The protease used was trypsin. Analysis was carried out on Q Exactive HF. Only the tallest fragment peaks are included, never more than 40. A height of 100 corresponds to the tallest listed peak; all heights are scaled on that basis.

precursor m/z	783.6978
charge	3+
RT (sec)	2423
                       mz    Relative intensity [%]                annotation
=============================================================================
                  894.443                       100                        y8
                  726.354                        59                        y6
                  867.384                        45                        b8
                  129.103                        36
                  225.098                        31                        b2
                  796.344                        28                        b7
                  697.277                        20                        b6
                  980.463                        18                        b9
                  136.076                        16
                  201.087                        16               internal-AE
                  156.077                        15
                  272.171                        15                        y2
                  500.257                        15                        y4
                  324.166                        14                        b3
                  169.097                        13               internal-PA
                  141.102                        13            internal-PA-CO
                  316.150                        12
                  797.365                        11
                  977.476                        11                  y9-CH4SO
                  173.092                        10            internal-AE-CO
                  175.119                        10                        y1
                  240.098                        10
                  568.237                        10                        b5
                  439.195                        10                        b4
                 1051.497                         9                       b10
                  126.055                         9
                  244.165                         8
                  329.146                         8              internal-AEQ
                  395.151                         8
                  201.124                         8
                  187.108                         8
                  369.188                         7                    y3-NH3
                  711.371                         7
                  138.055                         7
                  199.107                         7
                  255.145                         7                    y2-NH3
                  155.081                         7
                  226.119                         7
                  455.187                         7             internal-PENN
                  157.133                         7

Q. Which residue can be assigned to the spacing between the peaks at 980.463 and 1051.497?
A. The spacing comes out at 71.034. That corresponds to alanine (A), residue mass 71.037.

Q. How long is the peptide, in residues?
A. It contains 21 residues.

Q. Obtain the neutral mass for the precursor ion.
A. 2348.072 Da, where the mass equals 3 times (m/z − 1.00728).

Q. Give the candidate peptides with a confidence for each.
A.
1) SHVDEEVAIAEQM[Oxidation]PAPENNPR: 99%

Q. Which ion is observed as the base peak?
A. The identity of the m/z 894.443 peak is y8: the last 8 residues (PAPENNPR), charge 1+.